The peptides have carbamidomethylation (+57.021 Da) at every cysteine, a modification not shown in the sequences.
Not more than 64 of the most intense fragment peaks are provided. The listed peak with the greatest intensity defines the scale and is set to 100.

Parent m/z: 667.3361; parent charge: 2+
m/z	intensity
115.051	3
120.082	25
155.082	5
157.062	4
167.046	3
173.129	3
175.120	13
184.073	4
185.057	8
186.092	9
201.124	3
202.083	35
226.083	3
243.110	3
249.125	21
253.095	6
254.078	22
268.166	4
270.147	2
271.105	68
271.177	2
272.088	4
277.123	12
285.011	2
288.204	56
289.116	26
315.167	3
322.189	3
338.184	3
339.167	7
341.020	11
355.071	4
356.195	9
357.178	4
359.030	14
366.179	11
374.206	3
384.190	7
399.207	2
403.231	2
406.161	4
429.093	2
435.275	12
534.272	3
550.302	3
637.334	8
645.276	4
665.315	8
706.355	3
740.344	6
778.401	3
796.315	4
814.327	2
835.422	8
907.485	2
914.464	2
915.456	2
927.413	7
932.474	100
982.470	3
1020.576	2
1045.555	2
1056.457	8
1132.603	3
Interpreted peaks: y1+ +R 175.120, y2+ +L 288.204, y3+ +D 403.231, y4+ +M 534.272, y5+ +M 665.315, y6+ +L 778.401, y7+ +G 835.422, y8+ +P 932.474, y9+ +L 1045.555, b2+ +SN 202.083, b3+ +S 289.116, y2-NH3+ 271.177, y8-H2O+ 914.464, y8-NH3+ 915.456, b2-H2O+ 184.073, b2-NH3+ 185.057, b3-H2O+ 271.105, b3-NH3+ 272.088, b4-H2O+ 384.190, internal PG 155.082, internal SL-CO 173.129, internal SL 201.124, internal LPG 268.166, internal NSL 315.167, internal PGLM 399.207, internal PGLMMD 645.276
Peptide: SNSLPGLMMDLR
Confidence: near certain
Chemical formula: C55H96N16O18S2 | Monoisotopic mass: 1332.6530 Da | Mass error: +3.5 ppm | Intensity explained: 60% | Bond coverage: 10 of 11 | Precursor neutral mass: 1332.658 Da | Stretches of unproven order: S1-N2

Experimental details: The sample was obtained from Homo sapiens. Dissociation method: HCD.